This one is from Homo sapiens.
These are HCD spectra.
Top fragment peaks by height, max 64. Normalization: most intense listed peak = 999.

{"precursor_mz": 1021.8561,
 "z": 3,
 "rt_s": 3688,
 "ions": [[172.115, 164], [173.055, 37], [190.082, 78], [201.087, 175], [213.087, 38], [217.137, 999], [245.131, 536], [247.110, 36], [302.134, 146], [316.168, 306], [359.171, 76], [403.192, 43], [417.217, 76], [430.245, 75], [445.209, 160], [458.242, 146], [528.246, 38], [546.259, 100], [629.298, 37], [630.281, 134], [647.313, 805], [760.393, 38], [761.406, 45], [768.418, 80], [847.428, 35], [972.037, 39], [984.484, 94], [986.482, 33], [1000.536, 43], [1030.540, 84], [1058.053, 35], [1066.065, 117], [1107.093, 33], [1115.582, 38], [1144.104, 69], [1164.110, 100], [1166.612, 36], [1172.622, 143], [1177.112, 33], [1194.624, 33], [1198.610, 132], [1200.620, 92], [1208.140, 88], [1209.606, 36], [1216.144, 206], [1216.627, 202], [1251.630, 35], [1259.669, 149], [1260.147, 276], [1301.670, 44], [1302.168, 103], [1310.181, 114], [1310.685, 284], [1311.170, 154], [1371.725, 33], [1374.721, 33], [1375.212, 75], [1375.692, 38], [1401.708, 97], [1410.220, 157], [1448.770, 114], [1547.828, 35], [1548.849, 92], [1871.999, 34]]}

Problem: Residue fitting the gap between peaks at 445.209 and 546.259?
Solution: gap=101.050; residue=threonine (T); residue mass=101.048

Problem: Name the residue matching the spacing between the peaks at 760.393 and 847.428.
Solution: Here the gap is 87.035, a match for serine (S) with its residue mass of 87.032.

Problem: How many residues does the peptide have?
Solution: Peptide length = 31 residues.

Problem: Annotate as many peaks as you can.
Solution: {"173.06": "y2-17", "190.08": "y2", "201.09": "internal AE", "217.14": "a2", "245.13": "b2", "302.13": "internal AET", "316.17": "b3", "359.17": "internal PFGG", "403.19": "y5", "417.22": "a4", "445.21": "b4", "458.24": "internal PFGGV", "528.25": "b5-18", "546.26": "b5", "630.28": "y7-17", "647.31": "y7", "760.39": "y8", "847.43": "y9", "984.48": "y10", "1030.54": "y20^2", "1066.07": "y21^2", "1107.09": "y22-17^2", "1115.58": "y22^2", "1144.10": "y23^2", "1164.11": "y24-17^2", "1172.62": "y24^2", "1198.61": "y12", "1200.62": "b24-17^2", "1216.14": "y25^2", "1259.67": "y26^2", "1301.67": "y27-17^2", "1302.17": "y27-17^2 isotope", "1310.18": "y27^2", "1310.69": "y27^2 isotope", "1374.72": "y28^2", "1375.21": "y28^2 isotope", "1401.71": "y29-17^2", "1410.22": "y29^2", "1448.77": "y14", "1547.83": "y15"}

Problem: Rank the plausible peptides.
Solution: MIAETSSGGVAANDVIVHITLHSLPFGGVGN - very high

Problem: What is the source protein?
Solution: Aldehyde dehydrogenase, dimeric NADP-preferring (ALDH3A1, P30838), residues 377 to 407.

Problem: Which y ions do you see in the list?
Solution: y2, y5, y7, y8, y9, y10, y12, y14, y15, y20, y21, y22, y23, y24, y25, y26, y27, y28 and y29.

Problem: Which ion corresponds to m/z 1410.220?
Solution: The peak at m/z 1410.220 is the ion y29^2, which here means the last 29 residues (AETSSGGVAANDVIVHITLHSLPFGGVGN), charge 2+.